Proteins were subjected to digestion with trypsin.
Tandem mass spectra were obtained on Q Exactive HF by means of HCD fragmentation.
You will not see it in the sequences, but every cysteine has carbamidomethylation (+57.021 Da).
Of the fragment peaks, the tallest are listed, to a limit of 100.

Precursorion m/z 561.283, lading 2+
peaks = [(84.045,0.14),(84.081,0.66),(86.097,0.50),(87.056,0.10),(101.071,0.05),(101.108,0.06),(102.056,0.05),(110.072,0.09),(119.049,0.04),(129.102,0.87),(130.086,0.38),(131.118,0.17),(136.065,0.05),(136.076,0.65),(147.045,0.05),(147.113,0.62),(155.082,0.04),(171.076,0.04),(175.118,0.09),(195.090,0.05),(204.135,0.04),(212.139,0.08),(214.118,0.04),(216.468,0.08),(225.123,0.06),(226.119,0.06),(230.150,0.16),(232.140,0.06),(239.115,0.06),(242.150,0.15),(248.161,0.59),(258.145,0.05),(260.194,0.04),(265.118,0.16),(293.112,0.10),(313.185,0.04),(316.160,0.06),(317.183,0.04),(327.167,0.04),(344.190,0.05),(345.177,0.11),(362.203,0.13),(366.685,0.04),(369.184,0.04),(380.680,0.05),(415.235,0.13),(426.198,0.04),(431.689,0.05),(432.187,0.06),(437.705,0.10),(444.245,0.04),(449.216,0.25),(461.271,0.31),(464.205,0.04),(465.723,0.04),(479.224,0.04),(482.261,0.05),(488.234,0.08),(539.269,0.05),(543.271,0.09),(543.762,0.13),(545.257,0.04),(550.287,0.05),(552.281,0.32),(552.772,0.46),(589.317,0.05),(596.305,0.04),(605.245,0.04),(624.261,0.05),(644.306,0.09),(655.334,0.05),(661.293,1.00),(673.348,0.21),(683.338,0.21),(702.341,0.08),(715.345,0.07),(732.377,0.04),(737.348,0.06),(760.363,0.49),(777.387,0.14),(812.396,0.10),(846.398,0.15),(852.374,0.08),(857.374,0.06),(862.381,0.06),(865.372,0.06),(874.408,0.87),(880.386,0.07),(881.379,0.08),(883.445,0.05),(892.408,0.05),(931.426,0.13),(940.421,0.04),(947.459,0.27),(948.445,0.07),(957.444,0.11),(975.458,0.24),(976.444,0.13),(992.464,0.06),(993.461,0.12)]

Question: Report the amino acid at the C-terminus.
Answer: Lysine, written K.

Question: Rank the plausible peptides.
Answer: YERPDVNTK (prob. 99%)

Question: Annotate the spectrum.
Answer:
84.045 → immonium E-H2O
84.081 → immonium K-NH3
87.056 → immonium N
101.108 → immonium K
102.056 → immonium E
129.102 → y1-H2O
130.086 → y1-NH3
136.076 → immonium Y
147.113 → y1
214.118 → internal VN
230.150 → y2-H2O
248.161 → y2
265.118 → a2
293.112 → b2
344.190 → y3-H2O
345.177 → y3-NH3
362.203 → y3
380.680 → b6 2+
415.235 → y7 2+
426.198 → internal PDVN
432.187 → b3-NH3
437.705 → b7 2+
444.245 → y4-NH3
449.216 → b3
461.271 → y4
479.224 → b8-H2O 2+
488.234 → b8 2+
552.281 → p-H2O 2+
552.772 → p-NH3 2+
655.334 → y6-H2O
661.293 → b5
673.348 → y6
760.363 → b6
857.374 → b7-NH3
874.408 → b7
947.459 → a8
957.444 → b8-H2O
975.458 → b8

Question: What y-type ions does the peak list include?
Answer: y1, y2, y3, y4, y6 and y7.